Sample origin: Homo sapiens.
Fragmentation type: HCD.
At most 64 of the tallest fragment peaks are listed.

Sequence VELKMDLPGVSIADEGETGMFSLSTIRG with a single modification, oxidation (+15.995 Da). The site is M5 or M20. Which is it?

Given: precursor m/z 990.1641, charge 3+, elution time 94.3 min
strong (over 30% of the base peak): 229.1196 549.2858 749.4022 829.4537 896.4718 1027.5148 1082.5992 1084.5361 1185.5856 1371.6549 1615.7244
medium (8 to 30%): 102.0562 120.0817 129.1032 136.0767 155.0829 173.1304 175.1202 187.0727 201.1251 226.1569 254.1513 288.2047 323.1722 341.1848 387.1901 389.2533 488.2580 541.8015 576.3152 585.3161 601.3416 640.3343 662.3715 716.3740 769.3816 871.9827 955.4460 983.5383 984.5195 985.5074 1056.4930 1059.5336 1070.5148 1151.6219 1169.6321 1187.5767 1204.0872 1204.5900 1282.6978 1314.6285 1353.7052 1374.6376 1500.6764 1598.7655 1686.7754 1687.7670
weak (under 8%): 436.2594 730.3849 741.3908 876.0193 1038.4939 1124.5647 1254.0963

VELKMDLPGVSIADEGETGM(ox)FSLSTIRG, with M20 as the site. b7 at 829.4537, y10 at 1084.5361 and y11 at 1185.5856: consistent with M20, not with M5.

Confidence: 0.99
Fragment matches:
  1027.5148 y9
  1084.5361 y10
  1185.5856 y11
  1314.6285 y12
  1371.6549 y13
  1500.6764 y14
  1615.7244 y15
  1686.7754 y16
  1070.5148 y21^2+
  229.1196 b2
  601.3416 b5
  716.3740 b6
  829.4537 b7
  983.5383 b9
  1082.5992 b10
  541.8015 b10^2+
  1169.6321 b11
  585.3161 b11^2+
  1282.6978 b12
  1151.6219 b11-H2O
  576.3152 b11-H2O^2+
  201.1251 a2
  155.0829 int PG
  187.0727 int AD
  254.1513 int PGV
  341.1848 int PGVS
  387.1901 int SIAD
  488.2580 int LKMD
  102.0562 imm(E)
  120.0817 imm(F)
  1687.7670 y16 M+1